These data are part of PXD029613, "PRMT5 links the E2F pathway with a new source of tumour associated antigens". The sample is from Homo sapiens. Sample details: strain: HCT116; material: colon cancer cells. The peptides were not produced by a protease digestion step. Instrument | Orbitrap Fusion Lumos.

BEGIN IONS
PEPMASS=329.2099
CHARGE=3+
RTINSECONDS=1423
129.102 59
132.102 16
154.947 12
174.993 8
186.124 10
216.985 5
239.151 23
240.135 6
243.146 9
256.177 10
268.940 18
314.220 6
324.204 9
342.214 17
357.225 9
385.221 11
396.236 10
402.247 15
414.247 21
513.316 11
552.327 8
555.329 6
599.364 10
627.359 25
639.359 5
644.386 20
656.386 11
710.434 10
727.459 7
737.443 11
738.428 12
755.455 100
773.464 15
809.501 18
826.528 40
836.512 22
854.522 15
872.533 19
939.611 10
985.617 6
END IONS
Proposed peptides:
* VREKGGKVL (0.99)
Modifications: none
Elemental formula: C43H80N14O12
Mass error: -0.1 ppm
Matched intensity: 61%
Cleavages seen: 6 of 8
Precursor neutral mass: 984.608 Da
Residues whose order the peaks leave open: V1-R2
Ion assignments: 132.102 = y1; 186.124 = internal KG; 239.151 = b2-NH3; 243.146 = internal KGG; 256.177 = b2; 342.214 = internal GGKV; 357.225 = a3; 385.221 = b3; 396.236 = internal REK-H2O; 414.247 = internal REK; 513.316 = b4; 552.327 = b5-H2O; 599.364 = a6; 627.359 = b6; 727.459 = a7; 737.443 = b7-H2O; 738.428 = b7-NH3; 755.455 = b7; 826.528 = a8; 836.512 = b8-H2O; 854.522 = b8; 985.617 = precursor